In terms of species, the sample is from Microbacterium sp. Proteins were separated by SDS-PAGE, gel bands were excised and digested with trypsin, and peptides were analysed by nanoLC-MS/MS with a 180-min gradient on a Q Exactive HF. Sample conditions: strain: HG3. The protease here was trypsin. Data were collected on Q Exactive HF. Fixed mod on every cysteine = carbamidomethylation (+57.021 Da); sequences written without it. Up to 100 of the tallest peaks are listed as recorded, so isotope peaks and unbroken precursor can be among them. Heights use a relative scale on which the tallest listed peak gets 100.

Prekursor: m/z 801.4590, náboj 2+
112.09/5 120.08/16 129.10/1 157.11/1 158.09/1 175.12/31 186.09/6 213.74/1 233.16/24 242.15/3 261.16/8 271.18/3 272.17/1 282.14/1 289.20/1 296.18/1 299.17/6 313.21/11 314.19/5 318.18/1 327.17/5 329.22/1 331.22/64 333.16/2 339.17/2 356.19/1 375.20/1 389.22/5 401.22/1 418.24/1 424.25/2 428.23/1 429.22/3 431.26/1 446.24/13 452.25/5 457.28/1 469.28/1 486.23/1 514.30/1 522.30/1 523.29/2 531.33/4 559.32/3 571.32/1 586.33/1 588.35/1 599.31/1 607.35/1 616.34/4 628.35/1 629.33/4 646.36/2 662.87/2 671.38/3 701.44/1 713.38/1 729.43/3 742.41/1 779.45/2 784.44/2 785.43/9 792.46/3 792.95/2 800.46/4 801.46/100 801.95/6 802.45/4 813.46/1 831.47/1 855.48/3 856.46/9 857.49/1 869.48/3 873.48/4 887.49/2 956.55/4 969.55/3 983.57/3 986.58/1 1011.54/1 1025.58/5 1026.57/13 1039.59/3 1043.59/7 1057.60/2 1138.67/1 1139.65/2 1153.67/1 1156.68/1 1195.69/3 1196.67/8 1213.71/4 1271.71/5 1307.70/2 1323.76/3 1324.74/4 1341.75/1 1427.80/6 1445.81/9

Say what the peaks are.
175.12 → y(1)
331.22 → y(2)
646.36 → y(5)
873.48 → y(8)
986.58 → y(9)
1043.59 → y(10)
522.30 → y(10)²⁺
1213.71 → y(12)
607.35 → y(12)²⁺
1341.75 → y(13)
671.38 → y(13)²⁺
261.16 → b(2)
389.22 → b(3)
446.24 → b(4)
559.32 → b(5)
616.34 → b(6)
729.43 → b(7)
857.49 → b(9)
956.55 → b(10)
1057.60 → b(11)
1156.68 → b(12)
1271.71 → b(13)
1427.80 → b(14)
157.11 → y(1)-H2O
158.09 → y(1)-NH3
313.21 → y(2)-H2O
314.19 → y(2)-NH3
628.35 → y(5)-H2O
629.33 → y(5)-NH3
784.44 → y(7)-H2O
785.43 → y(7)-NH3
855.48 → y(8)-H2O
856.46 → y(8)-NH3
969.55 → y(9)-NH3
1025.58 → y(10)-H2O
1026.57 → y(10)-NH3
1195.69 → y(12)-H2O
1196.67 → y(12)-NH3
1323.76 → y(13)-H2O
1324.74 → y(13)-NH3
662.87 → y(13)-NH3²⁺
428.23 → b(4)-H2O
429.22 → b(4)-NH3
599.31 → b(6)-NH3
1039.59 → b(11)-H2O
1138.67 → b(12)-H2O
1139.65 → b(12)-NH3
233.16 → a(2)
418.24 → a(4)
531.33 → a(5)
588.35 → a(6)
701.44 → a(7)
792.46 → precursor-H2O²⁺
801.46 → precursor²⁺
186.09 → int QG
242.15 → int IQ
299.17 → int IQG
356.19 → int QGLG
112.09 → imm. R-NH3
120.08 → imm. F
792.95 → precursor-H2O²⁺ 13C

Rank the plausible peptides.
  FIQGLGLAGVTVDRR (almost certain, 99%)

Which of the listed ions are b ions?
b2, b3, b4, b5, b6, b7, b9, b10, b11, b12, b13 and b14.